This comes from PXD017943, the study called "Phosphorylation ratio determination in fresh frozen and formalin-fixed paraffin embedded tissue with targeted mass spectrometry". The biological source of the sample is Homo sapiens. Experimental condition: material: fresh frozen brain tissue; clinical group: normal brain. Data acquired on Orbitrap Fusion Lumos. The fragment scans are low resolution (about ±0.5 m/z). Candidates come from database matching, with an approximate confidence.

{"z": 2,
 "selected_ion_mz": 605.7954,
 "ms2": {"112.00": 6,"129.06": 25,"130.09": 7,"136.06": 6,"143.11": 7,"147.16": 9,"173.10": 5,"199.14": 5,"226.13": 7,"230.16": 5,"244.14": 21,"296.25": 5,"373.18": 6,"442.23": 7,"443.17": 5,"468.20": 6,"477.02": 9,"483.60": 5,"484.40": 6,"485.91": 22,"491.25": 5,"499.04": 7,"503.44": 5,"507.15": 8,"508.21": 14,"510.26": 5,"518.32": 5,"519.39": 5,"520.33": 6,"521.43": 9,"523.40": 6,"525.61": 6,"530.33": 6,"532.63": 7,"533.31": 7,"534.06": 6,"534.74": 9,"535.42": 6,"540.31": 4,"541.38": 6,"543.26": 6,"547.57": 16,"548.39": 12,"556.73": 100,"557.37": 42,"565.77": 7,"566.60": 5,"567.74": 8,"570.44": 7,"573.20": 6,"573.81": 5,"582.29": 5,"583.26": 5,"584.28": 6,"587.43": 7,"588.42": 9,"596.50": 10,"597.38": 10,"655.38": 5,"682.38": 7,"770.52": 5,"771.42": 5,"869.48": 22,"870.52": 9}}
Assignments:
584.28 y4
869.48 b8
244.14 y2-H3PO4
373.18 y3-H3PO4
226.13 b2-NH3
556.73 prec-H3PO4++
Matches:
- KNIVGDIES[Phospho]R: secure
Elemental formula: C47H84N15O20P; Explained intensity: 26%; Residues whose order the peaks leave open: K1-D6, I7-E8, S9-R10